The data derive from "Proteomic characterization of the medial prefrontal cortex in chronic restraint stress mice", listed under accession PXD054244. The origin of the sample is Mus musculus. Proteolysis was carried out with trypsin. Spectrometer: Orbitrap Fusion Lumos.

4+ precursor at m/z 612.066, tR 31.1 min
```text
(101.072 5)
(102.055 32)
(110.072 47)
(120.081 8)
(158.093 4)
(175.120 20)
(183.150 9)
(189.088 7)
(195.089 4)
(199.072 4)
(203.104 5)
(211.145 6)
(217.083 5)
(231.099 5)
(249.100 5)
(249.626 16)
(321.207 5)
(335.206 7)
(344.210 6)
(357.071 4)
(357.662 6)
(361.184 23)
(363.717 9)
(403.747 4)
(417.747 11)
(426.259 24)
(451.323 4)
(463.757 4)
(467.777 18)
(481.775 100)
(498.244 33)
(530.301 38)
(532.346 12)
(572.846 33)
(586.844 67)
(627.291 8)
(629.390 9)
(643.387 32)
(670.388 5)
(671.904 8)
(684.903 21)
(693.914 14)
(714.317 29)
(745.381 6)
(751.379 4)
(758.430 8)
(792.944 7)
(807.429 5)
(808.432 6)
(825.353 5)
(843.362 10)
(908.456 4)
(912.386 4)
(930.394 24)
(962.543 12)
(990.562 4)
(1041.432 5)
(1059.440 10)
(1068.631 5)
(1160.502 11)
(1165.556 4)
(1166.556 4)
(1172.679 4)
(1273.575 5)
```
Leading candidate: [TMTpro]-RPEFQPLLTESESEHGER
Match probability: 0.99
Other possibilities: n/a
PTMs: a TMTpro tag on the N-terminus
Share of listed intensity explained: 78%
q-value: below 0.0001
From protein: EPM2A-interacting protein 1 (Epm2aip1, Q8VEH5)
Location: 316-333
Precursor neutral mass: 2444.235 Da
What each peak is: 175.120 y1; 361.184 y3; 498.244 y4; 249.626 y4^2+; 627.291 y5; 714.317 y6; 357.662 y6^2+; 843.362 y7; 930.394 y8; 1059.440 y9; 1273.575 y11; 344.210 b3^2+; 417.747 b4^2+; 962.543 b5; 481.775 b5^2+; 530.301 b6^2+; 1172.679 b7; 586.844 b7^2+; 643.387 b8^2+; 693.914 b9^2+; 758.430 b10^2+; 158.093 y1-NH3; 825.353 y7-H2O; 912.386 y8-H2O; 1041.432 y9-H2O; 670.388 b3-NH3; 335.206 b3-H2O^2+; 684.903 b9-H2O^2+; 792.944 b11-H2O^2+; 183.150 internal-PL-CO; 189.088 internal-ES-CO; 195.089 internal-HG; 199.072 internal-ES-H2O; 203.104 internal-TE-CO; 211.145 internal-PL; 217.083 internal-ES; 231.099 internal-TE; 101.072 imm(Q); 102.055 imm(E); 110.072 imm(H); 120.081 imm(F)